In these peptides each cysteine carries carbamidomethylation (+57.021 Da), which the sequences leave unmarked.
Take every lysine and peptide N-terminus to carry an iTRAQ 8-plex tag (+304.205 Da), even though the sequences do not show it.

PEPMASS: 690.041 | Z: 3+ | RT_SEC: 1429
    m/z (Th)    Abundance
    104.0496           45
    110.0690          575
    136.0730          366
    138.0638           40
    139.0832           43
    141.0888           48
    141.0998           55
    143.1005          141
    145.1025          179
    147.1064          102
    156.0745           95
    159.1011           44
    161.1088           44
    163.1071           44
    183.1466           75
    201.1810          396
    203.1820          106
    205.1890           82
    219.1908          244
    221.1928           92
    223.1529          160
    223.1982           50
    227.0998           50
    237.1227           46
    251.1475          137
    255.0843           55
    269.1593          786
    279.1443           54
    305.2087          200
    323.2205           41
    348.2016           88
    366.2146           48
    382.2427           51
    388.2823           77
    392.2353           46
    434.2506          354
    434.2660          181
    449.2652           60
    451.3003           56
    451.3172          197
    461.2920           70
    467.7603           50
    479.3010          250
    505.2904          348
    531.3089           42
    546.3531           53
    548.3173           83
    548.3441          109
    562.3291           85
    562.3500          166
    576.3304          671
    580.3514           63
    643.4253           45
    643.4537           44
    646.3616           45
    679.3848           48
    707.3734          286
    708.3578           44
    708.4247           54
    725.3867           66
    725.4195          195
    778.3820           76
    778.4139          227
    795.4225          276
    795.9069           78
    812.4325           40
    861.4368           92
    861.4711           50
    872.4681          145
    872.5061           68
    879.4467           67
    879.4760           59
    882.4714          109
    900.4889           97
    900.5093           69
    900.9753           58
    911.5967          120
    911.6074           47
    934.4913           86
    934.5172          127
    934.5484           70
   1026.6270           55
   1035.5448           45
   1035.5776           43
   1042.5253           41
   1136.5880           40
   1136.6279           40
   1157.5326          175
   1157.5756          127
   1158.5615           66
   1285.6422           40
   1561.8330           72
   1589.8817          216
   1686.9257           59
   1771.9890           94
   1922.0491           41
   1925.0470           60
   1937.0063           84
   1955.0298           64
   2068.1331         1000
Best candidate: EAAMATYDKPIHI [almost certain, 99%]
PTMs: only the fixed ones
Formula: C79[13C]14H150N22[15N]2O26S
Monoisotopic mass: 2067.1284 Da
Intensity explained: 51%
Neutral mass: 2067.101 Da
Order not shown by the fragments: none
Annotated peaks: 110.0690 = immonium H | 136.0730 = immonium Y | 251.1475 = y2-H2O | 269.1593 = y2 | 305.2087 = intact tag | 348.2016 = internal-PIH | 382.2427 = y3 | 434.2506 = b1 | 479.3010 = y4 | 505.2904 = b2 | 548.3441 = a3 | 576.3304 = b3 | 707.3734 = b4 | 778.4139 = b5 | 795.4225 = b9 2+ | 861.4368 = b6-H2O | 879.4467 = b6 | 900.4889 = b11 2+ | 911.5967 = y5 | 1026.6270 = y6 | 1042.5253 = b7 | 1157.5326 = b8 | 1686.9257 = b10 | 1937.0063 = b12 | 2068.1331 = precursor

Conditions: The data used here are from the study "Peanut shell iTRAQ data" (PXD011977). The specimen is from Arachis hypogaea. Recorded for this sample: run type: fraction series; material: shell; extract: high-pH reversed-phase peptide fraction; itraq channels: mixed treatment conditions. Digestion enzyme: trypsin. Spectra from TripleTOF 5600.